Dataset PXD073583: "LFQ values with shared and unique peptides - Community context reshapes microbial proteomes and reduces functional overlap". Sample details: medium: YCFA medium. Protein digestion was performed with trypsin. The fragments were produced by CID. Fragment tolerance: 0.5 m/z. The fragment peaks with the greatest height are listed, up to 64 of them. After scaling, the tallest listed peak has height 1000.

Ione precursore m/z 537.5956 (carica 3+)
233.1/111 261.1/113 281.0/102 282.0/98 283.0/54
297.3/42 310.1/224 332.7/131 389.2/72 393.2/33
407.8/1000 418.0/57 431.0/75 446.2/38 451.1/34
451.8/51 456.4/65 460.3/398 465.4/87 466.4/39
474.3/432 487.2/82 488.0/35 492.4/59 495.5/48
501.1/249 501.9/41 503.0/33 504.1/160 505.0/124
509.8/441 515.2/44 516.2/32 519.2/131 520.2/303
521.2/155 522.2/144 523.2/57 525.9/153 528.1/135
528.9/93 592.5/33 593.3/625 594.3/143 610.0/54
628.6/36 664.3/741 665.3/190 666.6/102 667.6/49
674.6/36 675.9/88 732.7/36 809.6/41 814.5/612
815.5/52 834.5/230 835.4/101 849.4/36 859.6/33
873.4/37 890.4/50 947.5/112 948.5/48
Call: KLFTDDNLAAEMDK - confident, 99%
Modified residues: none; Elemental formula: C69H111N17O25S; Mass error: -0.5 ppm; Cleavages seen: 7 of 13; Organism: Butyrivibrio fibrisolvens; Precursor neutral mass: 1609.765 Da; Order not fixed by the main ion series: K1-D5, M12-K14
Fragment annotation: y5++ 297.3; y6++ 332.7; y3 393.2; y8++ 446.2; b8-H2O++ 465.4; b8++ 474.3; y9++ 504.1; b9++ 509.8; y4 522.2; y4 isotope 523.2; y5 593.3; y5 isotope 594.3; b11++ 610.0; y6 664.3; y6 isotope 665.3; b7 834.5; b7 isotope 835.4; b8 947.5; b8 isotope 948.5